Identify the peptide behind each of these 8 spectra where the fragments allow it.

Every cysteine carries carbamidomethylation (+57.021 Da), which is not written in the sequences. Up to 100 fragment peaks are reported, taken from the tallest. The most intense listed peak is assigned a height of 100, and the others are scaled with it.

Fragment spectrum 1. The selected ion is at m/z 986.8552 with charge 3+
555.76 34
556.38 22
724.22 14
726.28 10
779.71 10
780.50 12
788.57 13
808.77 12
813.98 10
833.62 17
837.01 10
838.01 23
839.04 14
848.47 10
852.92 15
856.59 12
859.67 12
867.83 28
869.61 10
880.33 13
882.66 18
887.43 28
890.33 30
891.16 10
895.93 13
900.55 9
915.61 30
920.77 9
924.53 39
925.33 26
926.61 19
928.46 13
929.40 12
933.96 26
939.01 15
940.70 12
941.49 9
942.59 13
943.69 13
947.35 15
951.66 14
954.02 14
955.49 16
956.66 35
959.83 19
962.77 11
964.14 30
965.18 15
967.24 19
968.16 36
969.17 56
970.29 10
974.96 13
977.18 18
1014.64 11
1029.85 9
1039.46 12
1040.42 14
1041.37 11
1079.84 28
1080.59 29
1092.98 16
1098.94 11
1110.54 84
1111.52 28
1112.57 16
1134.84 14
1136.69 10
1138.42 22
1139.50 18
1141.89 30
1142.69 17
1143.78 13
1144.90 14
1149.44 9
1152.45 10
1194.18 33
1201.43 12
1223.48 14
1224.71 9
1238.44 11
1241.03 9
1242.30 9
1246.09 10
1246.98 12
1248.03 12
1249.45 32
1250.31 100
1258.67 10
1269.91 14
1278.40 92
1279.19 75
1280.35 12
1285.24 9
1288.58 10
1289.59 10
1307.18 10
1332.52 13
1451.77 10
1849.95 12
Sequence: GTMLGPDQPVILHM[+15.9949]LDIPPAVESLNGVK selected as M+1
How sure: 70%
Lower-ranked matches: another sequence or form (confidence 30%)
Observed mass: 2957.544 Da (M+1 peak)
Ion assignments: y11 at 1110.54, y14 at 1451.77, y20^2 at 1079.84, y22^2 at 1201.43, y23^2 at 1249.45, y24^2 at 1278.40, y25^3 at 890.33, b17^2 at 924.53, b17-18^2 at 915.61, y11^2 or b11^2 at 555.76, y11+i at 1111.52

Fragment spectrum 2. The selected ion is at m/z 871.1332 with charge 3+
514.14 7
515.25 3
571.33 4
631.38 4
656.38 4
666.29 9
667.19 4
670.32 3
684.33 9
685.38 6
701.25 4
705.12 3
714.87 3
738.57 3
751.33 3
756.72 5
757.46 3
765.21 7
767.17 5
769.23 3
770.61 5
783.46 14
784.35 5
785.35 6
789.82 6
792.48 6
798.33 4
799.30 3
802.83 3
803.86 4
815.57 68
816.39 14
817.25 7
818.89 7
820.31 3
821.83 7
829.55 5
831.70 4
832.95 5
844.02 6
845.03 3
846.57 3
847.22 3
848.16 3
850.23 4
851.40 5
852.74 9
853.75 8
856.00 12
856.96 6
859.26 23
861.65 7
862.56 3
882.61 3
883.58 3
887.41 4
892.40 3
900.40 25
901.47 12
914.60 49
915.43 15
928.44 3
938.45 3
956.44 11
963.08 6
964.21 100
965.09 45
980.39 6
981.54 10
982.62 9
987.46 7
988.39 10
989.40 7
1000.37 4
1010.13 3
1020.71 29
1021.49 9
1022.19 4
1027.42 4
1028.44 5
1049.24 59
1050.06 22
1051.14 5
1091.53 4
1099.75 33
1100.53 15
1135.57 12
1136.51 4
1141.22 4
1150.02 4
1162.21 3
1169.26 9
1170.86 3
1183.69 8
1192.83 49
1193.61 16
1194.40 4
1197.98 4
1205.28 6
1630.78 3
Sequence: LLDATGIVVVPGSGFGQVPGTWHFR selected as M+1
How sure: 99%
Observed mass: 2610.378 Da (M+1 peak)
Ion assignments: y7 at 900.40, y15^2 at 815.57, y17^2 at 914.60, y18^2 at 964.21, y19^2 at 1020.71, y20^2 at 1049.24, y21^2 at 1099.75, y23^2 at 1192.83, b6 at 571.33, b7 at 684.33, b8 at 783.46, b9 at 882.61, b10 at 981.54, y6-18 at 785.35, y23-18^2 at 1183.69, b7-18 or y11^2 at 666.29, b18^2 or y16-18^2 at 856.00, b12 or y22^2 at 1135.57, b8+i at 784.35, y7+i at 901.47

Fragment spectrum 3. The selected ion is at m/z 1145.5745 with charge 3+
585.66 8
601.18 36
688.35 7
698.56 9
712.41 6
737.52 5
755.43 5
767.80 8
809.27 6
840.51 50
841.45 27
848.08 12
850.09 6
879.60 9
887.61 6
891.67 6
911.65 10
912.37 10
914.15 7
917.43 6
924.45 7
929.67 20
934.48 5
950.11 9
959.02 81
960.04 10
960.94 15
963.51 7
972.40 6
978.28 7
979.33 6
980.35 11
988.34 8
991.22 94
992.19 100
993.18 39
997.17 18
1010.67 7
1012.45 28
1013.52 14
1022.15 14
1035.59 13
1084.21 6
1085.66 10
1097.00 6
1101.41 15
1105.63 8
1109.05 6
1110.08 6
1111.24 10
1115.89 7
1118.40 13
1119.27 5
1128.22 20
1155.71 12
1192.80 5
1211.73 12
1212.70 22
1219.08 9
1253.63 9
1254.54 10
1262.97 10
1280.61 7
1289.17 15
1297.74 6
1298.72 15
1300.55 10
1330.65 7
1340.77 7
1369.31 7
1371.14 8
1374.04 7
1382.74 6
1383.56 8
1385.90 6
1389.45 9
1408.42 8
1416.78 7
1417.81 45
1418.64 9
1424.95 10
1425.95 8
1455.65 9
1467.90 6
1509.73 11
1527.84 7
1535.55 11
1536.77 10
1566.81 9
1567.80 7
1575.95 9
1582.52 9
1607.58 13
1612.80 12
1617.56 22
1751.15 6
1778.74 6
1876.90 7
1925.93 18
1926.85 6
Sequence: NIEDLITNVGSGGGGGAVTAAAPAAAAESAPAAPVEEK selected as M+1
How sure: 30%
Lower-ranked matches: NIEDLITN[+0.9840]VGSGGGGGAVTAAAPAAAAESAPAAPVEEK (confidence 30%); N[+0.9840]IEDLITNVGSGGGGGAVTAAAPAAAAESAPAAPVEEK (confidence 5%); another sequence or form (confidence 35%)
A deamidated peptide is hard to tell from a heavier isotope of the unmodified one.
Observed mass: 3433.702 Da (M+1 peak)
Ion assignments for the first candidate: y5 at 601.18, y8 at 840.51, y14 at 1340.77, y20^2 at 912.37, y22^2 at 997.17, y26^2 at 1111.24, y29^2 at 1211.73, b9 at 1012.45, b22 at 1925.93, b22^2 at 963.51, b26^2 at 1118.40, b28^2 at 1219.08, b30^2 at 1297.74, b19-18^2 at 848.08, b33-18^2 at 1408.42, y8+i at 841.45, b9+i at 1013.52, b22+i at 1926.85

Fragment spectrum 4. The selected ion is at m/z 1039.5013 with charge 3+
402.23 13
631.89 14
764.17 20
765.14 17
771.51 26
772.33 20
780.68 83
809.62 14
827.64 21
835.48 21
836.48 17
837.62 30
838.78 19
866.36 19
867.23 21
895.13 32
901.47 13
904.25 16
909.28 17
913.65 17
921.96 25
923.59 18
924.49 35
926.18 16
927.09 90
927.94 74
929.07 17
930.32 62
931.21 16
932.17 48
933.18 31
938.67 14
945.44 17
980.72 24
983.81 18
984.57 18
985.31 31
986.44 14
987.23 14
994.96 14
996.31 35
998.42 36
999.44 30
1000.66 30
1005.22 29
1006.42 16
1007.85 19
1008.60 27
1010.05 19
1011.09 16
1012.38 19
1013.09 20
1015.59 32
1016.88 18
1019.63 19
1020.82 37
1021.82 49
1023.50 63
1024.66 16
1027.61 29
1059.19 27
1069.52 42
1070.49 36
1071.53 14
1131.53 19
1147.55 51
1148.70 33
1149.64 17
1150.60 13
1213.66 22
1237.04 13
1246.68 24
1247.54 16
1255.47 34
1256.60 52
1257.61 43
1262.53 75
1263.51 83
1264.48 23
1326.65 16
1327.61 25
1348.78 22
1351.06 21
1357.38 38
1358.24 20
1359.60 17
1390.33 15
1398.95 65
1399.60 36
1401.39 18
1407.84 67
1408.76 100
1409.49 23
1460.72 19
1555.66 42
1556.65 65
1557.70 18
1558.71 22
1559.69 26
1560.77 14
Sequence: GPIENLSDHLADPTVNN[+0.9840]AWAYATNFTPGK selected as M+2
How sure: 55%
Lower-ranked matches: GPIENLSDHLADPTVN[+0.9840]NAWAYATNFTPGK selected as M+2 (confidence 35%)
Observed mass: 3115.482 Da (M+2 peak)
Ion assignments for the first candidate: y4 at 402.23, y8 at 835.48, y9 at 998.42, y10 at 1069.52, y11 at 1255.47, y12 at 1326.65, y14 at 1555.66, y17^2 at 927.09, y18^2 at 984.57, b11 at 1147.55, b12 at 1262.53, b12^2 at 631.89, b14 at 1460.72, b15 at 1559.69, b15^2 at 780.68, b16^2 at 837.62, b17^2 at 895.13, b18^2 at 930.32, b19^2 at 1023.50, b20^2 at 1059.19, b25^2 at 1357.38, b26^2 at 1407.84, b9-18 at 945.44, b15-18^2 at 771.51, b21-18^2 at 1131.53, b13 or y25^2 at 1359.60, y10+i at 1070.49, b11+i at 1148.70, b15+i at 1560.77

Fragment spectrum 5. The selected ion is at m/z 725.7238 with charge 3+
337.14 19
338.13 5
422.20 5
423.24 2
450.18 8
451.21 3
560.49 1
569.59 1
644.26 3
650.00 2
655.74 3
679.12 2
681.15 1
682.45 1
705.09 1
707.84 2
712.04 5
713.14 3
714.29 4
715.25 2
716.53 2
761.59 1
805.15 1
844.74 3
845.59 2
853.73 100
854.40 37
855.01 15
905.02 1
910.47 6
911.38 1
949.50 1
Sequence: EPQLPSVLLNSHTDVVPAEK selected as M+2
How sure: 90%
Observed mass: 2174.150 Da (M+2 peak)
Ion assignments: y12^2 at 655.74, y13^2 at 712.04, y16^2 at 853.73, y17^2 at 910.47, b3-18 at 337.14, b4-18 at 450.18

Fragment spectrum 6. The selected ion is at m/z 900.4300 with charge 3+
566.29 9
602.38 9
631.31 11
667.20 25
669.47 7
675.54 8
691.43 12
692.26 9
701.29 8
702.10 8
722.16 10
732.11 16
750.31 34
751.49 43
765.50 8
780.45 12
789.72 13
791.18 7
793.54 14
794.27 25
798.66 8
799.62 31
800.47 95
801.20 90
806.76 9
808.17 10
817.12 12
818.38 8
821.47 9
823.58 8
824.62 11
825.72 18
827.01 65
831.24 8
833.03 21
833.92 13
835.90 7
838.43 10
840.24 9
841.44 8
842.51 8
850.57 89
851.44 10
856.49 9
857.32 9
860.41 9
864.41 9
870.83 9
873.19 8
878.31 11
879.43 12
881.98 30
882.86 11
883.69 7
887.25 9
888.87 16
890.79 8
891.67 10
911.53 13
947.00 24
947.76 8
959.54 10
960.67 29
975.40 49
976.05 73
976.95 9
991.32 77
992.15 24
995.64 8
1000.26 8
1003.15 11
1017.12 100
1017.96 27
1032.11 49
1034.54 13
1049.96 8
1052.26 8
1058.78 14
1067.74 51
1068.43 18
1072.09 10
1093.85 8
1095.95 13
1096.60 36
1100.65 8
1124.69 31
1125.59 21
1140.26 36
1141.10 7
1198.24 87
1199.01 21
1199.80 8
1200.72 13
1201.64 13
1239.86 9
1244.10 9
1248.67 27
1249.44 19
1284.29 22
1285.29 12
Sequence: RADYASELGAPIIM[+15.9949]HDYLTGGFTAN
How sure: 90%
Observed mass: 2698.268 Da
Ion assignments: y6 at 566.29, y7 at 667.20, y8 at 780.45, b10 at 1034.54, b15^2 at 821.47, b17^2 at 960.67, b18^2 at 1017.12, b19^2 at 1067.74, b20^2 at 1095.95, b21^2 at 1124.69, b21^3 at 750.31, b22^2 at 1198.24, b23^2 at 1248.67, b24^2 at 1284.29

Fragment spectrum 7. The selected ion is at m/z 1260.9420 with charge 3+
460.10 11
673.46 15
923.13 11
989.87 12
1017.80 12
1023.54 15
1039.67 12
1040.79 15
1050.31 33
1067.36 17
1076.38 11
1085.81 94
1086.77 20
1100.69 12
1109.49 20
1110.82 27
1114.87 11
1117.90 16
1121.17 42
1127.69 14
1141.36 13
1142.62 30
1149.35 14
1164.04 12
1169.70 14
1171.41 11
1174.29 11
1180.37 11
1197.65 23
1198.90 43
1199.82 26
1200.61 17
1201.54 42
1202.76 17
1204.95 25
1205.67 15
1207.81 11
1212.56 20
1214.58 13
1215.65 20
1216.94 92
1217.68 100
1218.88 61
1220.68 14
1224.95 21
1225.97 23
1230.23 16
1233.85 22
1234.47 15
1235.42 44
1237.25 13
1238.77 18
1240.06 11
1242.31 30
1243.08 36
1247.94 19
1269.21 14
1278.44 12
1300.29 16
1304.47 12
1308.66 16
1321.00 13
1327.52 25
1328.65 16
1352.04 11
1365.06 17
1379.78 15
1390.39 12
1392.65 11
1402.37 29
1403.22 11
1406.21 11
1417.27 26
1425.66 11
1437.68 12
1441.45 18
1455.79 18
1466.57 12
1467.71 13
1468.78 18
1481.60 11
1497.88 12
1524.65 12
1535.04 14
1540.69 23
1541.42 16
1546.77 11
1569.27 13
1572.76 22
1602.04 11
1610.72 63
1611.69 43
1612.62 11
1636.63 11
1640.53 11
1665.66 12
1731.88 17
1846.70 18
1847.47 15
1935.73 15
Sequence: KYGQDATNVGDEGGFAPNIQENM[+15.9949]EGLELLNVAIEK selected as M+1
How sure: 85%
Lower-ranked matches: another sequence or form (confidence 15%)
Observed mass: 3779.804 Da (M+1 peak)
Ion assignments: y6 at 673.46, y11 at 1198.90, y19^2 at 1085.81, y20^2 at 1121.17, y26^2 at 1402.37, b11 at 1149.35, b12 at 1278.44, b14 at 1392.65, b16 at 1610.72, b27^2 at 1441.45, b28^2 at 1497.88, y4 or b4-17 at 460.10, y11+i at 1199.82, b16+i at 1611.69

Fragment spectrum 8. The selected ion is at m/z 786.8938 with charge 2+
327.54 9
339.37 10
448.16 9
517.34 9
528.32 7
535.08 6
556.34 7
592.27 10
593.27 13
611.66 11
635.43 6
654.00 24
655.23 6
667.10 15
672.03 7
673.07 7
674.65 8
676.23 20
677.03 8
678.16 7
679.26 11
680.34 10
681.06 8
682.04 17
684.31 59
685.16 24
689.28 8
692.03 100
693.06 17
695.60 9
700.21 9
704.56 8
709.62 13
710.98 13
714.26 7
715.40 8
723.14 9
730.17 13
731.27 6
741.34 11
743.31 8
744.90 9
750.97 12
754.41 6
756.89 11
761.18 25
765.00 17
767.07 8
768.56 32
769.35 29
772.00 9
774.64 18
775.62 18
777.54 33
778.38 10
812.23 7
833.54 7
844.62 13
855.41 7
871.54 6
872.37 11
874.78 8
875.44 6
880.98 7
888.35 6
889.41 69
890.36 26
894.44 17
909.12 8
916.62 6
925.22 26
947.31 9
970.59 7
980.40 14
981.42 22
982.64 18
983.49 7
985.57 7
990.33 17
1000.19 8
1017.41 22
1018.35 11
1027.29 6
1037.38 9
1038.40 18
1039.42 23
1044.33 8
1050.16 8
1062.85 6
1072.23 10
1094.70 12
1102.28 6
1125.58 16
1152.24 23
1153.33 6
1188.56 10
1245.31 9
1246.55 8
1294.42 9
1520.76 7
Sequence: WGVNVQPLSGSPANF
How sure: 90%
Observed mass: 1571.773 Da
Ion assignments: y4 at 448.16, y5 at 535.08, y6 at 592.27, y7 at 679.26, y9 at 889.41, y10 at 1017.41, b5 at 556.34, b6 at 684.31, b8 at 894.44, b9 at 981.42, b10 at 1038.40, b11 at 1125.58, y9-17 at 872.37, a5 at 528.32, precursor-18^2 at 777.54, b6+i at 685.16, y9+i at 890.36, y10+i at 1018.35

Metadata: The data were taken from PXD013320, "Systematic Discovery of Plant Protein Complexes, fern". In terms of species, the sample is from Ceratopteris richardii. Proteins were digested with trypsin. The data come from Orbitrap Fusion. Fragment masses are of low resolution, good to about 0.5 m/z.